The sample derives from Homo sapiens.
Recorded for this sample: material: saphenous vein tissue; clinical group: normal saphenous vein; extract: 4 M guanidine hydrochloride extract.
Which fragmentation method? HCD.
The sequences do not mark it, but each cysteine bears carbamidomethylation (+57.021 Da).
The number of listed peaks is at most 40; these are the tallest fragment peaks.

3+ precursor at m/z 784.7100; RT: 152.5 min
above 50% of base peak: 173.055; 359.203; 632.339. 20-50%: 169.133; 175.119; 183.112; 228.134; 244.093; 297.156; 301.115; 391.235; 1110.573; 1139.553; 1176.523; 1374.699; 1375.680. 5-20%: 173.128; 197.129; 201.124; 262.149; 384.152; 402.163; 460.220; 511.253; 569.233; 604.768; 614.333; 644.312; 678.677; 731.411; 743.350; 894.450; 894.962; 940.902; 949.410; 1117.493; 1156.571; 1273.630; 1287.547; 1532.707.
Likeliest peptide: (carb)-EAGTYSLNVTYGGHQVPGSPFK
Confidence: secure
Also possible: none
Explained intensity: 56%; Protein: Filamin-A (FLNA, P21333); Protein positions: 1418-1439; Organism: Homo sapiens
Identified fragments: 632.339 is y6, 173.055 is b1, 1110.573 is y11, 183.112 is internal SL-H2O, 391.235 is y3, 244.093 is b2, 301.115 is b3, 169.133 is internal VP-CO, 228.134 is internal LN, 1273.630 is y12, 384.152 is b4-H2O, 894.450 is y17²⁺, 173.128 is internal SL-CO, 201.124 is internal SL, 197.129 is internal VP, 402.163 is b4, 614.333 is y6-H2O, 731.411 is y7